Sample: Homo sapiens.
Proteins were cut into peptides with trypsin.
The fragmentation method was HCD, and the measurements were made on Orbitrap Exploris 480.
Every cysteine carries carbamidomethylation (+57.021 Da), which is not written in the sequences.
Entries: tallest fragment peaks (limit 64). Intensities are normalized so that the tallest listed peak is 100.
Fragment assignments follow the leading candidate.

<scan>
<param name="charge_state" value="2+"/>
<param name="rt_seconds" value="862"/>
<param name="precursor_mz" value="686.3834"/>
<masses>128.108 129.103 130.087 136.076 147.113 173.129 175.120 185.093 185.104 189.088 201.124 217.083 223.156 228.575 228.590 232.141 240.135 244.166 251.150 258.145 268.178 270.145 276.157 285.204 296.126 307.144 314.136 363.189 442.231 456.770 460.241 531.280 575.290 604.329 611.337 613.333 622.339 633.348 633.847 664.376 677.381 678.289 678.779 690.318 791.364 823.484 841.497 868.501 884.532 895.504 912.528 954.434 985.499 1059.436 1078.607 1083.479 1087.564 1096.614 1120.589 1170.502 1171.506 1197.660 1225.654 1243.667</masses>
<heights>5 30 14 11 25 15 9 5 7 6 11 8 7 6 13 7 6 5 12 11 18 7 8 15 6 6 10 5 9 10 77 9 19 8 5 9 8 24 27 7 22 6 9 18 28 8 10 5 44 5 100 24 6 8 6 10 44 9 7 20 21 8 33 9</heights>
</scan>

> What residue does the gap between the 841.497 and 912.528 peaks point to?
Measured gap 71.031 versus residue mass 71.037: a match to alanine (A).

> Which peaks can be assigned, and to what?
129.103	y1-H2O
130.087	y1-NH3
147.113	y1
173.129	SL-CO internal
185.093	PS internal
189.088	ST internal
201.124	SL internal
217.083	SE internal
258.145	y2-H2O
268.178	b2-NH3
270.145	TAP internal
276.157	y2
285.204	b2
296.126	PSE-H2O internal
314.136	PSE internal
363.189	y3
442.231	y4-H2O
456.770	b9++
460.241	y4
531.280	y5
604.329	b12-H2O++
613.333	b12++
622.339	y12++
677.381	parent-H2O++
823.484	b8-H2O
841.497	b8
884.532	a9
895.504	b9-NH3
912.528	b9
1078.607	b11-H2O
1087.564	y11
1096.614	b11
1197.660	a12
1225.654	b12
1243.667	y12

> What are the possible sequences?
KRPASLSTAPSEK (confidence 0.99)

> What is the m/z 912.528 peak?
Assignment for m/z 912.528: b9, i.e. the first 9 residues (KRPASLSTA), charge 1+.

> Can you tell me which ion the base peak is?
The peak at m/z 912.528 comes from b9, that is, the first 9 residues (KRPASLSTA), charge 1+.

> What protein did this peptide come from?
Centrosomal protein of 131 kDa (CEP131, Q9UPN4), residues 110 to 122.

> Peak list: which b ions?
b2, b8, b9, b11 and b12.